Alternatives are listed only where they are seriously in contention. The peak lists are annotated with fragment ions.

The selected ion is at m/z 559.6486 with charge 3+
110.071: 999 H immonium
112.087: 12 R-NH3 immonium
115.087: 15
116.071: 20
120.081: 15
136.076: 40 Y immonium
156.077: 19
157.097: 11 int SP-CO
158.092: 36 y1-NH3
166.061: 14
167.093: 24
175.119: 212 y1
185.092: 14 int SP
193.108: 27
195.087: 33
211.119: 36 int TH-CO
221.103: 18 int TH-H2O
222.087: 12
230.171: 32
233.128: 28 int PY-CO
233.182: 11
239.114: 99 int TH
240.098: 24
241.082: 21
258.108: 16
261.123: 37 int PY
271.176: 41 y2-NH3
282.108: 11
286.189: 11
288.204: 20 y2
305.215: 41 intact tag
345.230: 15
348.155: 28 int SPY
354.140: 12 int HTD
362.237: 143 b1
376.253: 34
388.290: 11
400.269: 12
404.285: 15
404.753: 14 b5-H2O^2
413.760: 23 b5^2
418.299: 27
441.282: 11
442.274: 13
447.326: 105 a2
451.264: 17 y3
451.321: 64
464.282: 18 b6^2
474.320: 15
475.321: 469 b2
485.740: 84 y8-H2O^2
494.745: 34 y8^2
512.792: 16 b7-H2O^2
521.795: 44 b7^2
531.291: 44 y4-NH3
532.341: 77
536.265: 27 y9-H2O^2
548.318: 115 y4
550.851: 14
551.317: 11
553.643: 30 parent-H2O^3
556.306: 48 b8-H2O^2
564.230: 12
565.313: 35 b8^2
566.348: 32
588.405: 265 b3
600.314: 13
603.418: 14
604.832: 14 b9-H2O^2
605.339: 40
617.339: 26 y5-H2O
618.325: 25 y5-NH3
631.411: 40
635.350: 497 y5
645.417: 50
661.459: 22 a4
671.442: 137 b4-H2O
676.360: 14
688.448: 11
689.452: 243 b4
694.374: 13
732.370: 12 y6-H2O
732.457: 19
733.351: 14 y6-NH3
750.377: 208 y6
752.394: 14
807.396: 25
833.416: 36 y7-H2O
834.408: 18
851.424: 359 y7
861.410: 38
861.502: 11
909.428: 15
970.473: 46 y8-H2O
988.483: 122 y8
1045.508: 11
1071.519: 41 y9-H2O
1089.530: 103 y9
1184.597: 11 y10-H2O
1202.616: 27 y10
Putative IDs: {"(+304.21)-GLITHTDSPYIR": 0.99}
Modifications: a TMTpro tag on the N-terminus
Chemical formula: C69[13C]7H122N18[15N]2O22
Precursor mass error: +1.3 ppm
Explained intensity: 84%
Cleavages seen: 11 of 11
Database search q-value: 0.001
Protein match: Pre-mRNA-splicing factor 38B (PRPF38B, Q5VTL8)
Position in protein: 147-158
Species: Homo sapiens
Residues the ladder does not order: none

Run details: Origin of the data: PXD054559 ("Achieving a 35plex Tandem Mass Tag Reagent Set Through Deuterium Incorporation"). The sample was obtained from Homo sapiens. Cell lysis in 8 M urea/EPPS, reduction (TCEP), alkylation (iodoacetamide), chloroform-methanol precipitation, Lys-C/trypsin digestion, TMTpro/TMTproD labelling with bridge channel, pooling, Sep-Pak desalting; Orbitrap Exploris 480 / Eclipse LC-MS/MS. Proteins were digested with trypsin. These are HCD spectra.